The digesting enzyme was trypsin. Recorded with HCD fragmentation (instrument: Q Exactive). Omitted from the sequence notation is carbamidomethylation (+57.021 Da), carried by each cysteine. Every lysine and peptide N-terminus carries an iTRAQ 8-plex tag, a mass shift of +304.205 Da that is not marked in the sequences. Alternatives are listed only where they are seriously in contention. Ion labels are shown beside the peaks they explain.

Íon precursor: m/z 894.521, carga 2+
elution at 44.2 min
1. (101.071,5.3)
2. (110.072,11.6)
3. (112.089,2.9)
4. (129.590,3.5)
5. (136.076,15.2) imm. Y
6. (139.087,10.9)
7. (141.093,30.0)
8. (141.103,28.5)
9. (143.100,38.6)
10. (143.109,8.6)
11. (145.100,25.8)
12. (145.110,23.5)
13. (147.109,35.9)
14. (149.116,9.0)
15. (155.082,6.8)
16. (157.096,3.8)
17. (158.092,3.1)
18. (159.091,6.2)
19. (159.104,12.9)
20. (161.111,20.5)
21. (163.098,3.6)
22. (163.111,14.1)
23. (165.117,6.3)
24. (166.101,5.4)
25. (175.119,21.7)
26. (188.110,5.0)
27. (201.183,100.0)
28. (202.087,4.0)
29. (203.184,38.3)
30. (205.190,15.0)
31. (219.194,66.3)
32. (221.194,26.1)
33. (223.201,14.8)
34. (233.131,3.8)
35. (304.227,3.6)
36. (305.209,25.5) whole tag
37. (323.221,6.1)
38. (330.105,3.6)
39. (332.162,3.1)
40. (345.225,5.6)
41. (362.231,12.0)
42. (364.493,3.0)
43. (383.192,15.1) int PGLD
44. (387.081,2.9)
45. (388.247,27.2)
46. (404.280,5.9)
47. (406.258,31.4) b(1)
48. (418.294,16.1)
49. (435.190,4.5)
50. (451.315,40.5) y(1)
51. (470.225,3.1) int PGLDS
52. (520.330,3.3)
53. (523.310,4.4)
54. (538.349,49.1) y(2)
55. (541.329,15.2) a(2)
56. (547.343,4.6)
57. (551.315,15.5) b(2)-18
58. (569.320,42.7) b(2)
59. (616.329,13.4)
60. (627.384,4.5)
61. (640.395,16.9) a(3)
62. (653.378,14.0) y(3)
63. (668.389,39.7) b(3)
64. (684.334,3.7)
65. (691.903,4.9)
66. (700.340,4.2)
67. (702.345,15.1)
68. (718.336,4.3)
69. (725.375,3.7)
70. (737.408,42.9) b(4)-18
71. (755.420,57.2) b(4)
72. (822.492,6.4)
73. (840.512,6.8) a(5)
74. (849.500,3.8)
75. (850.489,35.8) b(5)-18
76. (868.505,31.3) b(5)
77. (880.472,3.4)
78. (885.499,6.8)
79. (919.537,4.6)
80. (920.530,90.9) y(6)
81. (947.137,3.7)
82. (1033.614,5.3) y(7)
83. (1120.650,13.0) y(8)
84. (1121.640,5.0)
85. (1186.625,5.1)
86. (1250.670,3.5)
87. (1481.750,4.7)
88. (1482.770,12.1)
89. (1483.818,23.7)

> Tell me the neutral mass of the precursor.
With 1.00728 as the proton mass, (m/z − 1.00728) × 2 = 1787.027 Da.

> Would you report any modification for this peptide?
No, nothing to report.

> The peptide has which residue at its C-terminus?
Lysine, i.e. K.

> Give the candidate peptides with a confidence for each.
1. TYVSIPGLDSK, probability 99%

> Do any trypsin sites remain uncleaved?
Zero missed sites.

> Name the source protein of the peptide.
valine--tRNA ligase (PCOR1329_LOCUS55337, A0ABN9V7H4, Prorocentrum cordatum), residues 298 to 308.